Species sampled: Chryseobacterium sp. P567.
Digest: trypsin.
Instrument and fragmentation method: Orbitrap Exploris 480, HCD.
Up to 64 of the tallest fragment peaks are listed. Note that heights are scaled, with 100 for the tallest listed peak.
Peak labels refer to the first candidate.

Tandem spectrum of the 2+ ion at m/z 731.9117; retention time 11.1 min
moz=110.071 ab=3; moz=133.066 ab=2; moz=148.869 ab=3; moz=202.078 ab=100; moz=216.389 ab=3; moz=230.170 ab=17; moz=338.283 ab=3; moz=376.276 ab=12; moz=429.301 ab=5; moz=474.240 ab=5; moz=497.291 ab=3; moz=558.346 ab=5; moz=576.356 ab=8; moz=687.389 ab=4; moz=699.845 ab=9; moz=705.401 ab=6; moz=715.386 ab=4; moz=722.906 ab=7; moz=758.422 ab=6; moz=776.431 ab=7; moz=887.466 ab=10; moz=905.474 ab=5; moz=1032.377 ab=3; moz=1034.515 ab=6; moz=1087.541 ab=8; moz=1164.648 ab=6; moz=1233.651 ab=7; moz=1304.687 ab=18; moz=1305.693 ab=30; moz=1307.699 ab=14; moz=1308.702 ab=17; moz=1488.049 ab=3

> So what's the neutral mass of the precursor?
The value is 1461.809 Da, the product of (m/z − 1.00728) and 2.

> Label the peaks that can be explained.
376.276: y1 +K[+229.1629] | 576.356: y3 +AE | 705.401: y4 +E | 776.431: y5 +A | 905.474: y6 +E | 1034.515: y7 +E | 429.301: b2 +AK[+229.1629] | 558.346: b3 +E | 687.389: b4 +E | 758.422: b5 +A | 887.466: b6 +E | 1087.541: b8 +AE | 722.906: p-H2O++ | 230.170: whole tag

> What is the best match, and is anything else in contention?
AK[+229.1629]EEAEAEK[+229.1629] - 0.99

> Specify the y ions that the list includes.
y1, y3, y4, y5, y6 and y7.

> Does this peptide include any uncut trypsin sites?
missed=1; after K2.